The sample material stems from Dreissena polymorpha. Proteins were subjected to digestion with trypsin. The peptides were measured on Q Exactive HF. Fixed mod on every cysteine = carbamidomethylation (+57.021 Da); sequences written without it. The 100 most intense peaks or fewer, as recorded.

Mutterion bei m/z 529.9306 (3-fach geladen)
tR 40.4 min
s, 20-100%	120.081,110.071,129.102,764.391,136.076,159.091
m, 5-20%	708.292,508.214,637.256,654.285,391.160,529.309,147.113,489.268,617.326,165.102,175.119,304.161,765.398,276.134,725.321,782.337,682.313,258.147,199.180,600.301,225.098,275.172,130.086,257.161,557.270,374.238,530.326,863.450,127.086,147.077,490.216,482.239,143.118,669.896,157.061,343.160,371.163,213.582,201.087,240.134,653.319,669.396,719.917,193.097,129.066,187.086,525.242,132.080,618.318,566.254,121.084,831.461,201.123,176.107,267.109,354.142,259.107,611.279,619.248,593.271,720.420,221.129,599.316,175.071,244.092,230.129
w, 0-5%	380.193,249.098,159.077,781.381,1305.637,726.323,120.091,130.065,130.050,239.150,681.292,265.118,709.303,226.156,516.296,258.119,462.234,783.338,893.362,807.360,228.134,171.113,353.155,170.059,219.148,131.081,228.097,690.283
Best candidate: HSEK(carb)EAVFQDVQK [fairly confident, 90%]
Mods: carbamylation on K4
Bonds covered: 11 of 12
Source protein: Uncharacterized protein (DPMN_101509, A0A9D4R964)
Protein positions: 40-52
Residues whose order the peaks leave open: H1-S2
Annotation: immonium H (110.071); immonium F (120.081); immonium F M+1 (121.084); y1-H2O (129.102); y1-NH3 (130.086); int(AV-CO) (143.118); y1 (147.113); int(AV) (171.113); int(EA) (201.087); b2 (225.098); int(VQ) (228.134); int(QD) (244.092); y2-H2O (257.161); y2-NH3 (258.147); y2 (275.172); int(FQ) (276.134); int(QDV) (343.160); b3 (354.142); y3 (374.238); int(FQD) (391.160); y4 (489.268); b4-NH3 (508.214); b4 (525.242); y5-H2O (599.316); y5-NH3 (600.301); y5 (617.326); b5-NH3 (637.256); b5 (654.285); b6-NH3 (708.292); b6 (725.321); b6 M+1 (726.323); y6 (764.391); y6 M+1 (765.398); b7-NH3 (807.360)